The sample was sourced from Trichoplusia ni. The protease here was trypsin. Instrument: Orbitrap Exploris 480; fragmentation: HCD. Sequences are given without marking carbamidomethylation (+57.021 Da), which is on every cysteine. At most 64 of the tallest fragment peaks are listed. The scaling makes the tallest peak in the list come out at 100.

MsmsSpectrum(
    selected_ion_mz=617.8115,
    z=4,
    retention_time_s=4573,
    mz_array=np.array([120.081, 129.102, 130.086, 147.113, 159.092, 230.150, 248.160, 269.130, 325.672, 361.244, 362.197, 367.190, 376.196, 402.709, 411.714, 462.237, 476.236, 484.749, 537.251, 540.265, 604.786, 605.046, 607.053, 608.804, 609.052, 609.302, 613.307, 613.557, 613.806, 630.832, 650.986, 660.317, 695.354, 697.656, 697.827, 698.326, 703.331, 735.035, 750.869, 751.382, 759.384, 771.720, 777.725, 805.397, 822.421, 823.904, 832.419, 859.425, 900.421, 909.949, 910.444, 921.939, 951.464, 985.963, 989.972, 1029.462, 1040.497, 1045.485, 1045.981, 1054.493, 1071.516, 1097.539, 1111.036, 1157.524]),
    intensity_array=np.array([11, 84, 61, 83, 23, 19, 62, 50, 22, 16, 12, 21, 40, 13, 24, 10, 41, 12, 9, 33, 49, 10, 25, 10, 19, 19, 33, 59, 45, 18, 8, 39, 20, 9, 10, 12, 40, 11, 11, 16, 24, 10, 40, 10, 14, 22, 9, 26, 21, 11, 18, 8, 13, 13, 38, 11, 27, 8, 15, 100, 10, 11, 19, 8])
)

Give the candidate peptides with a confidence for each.
1. HQRDLTAEQEWLREGEELTK (very strong, 99%)

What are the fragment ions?
129.102 [y1-18], 130.086 [y1-17], 147.113 [y1], 159.092 [imm(W)], 230.150 [y2-18], 248.160 [y2], 269.130 [b4^2+], 325.672 [b5^2+], 361.244 [y3], 367.190 [b6-18^2+], 376.196 [b6^2+], 402.709 [b7-18^2+], 411.714 [b7^2+], 476.236 [b8^2+], 537.251 [b4], 540.265 [b9^2+], 604.786 [b10^2+], 613.307 [precursor-18^4+], 613.557 [precursor-17^4+], 613.806 [precursor-17^4+ isotope], 630.832 [y10^2+], 660.317 [b16^3+], 695.354 [y11^2+], 697.827 [b11^2+], 698.326 [b11^2+ isotope], 703.331 [b17^3+], 735.035 [y18^3+], 750.869 [y12-17^2+], 751.382 [b6], 759.384 [y12^2+], 777.725 [y19^3+], 805.397 [y7], 822.421 [b7], 823.904 [y13^2+], 832.419 [b13^2+], 859.425 [y14^2+], 909.949 [y15^2+], 910.444 [y15^2+ isotope], 951.464 [b8], 989.972 [b16^2+], 1045.485 [b17-18^2+], 1045.981 [b17-17^2+], 1054.493 [b17^2+], 1111.036 [b18^2+]

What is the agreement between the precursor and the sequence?
theoretical_mz=617.8096; error=+3.1 ppm.